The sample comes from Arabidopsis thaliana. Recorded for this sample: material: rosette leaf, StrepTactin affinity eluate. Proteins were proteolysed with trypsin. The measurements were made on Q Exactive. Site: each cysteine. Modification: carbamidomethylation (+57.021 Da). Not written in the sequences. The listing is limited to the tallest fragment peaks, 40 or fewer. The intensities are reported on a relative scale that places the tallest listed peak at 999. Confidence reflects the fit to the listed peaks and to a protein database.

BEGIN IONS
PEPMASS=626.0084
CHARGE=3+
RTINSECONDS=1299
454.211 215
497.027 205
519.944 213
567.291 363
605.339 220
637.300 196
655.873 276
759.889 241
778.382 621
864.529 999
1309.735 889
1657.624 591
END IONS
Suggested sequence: PQGGNLPNYAPHSAIVLK
Estimated confidence: 60%
Not ruled out: something else (40%)
Measured neutral mass: 1875.003 Da
Peak identities: 864.529 y(8), 1309.735 y(12), 454.211 b(5), 567.291 b(6), 778.382 b(8)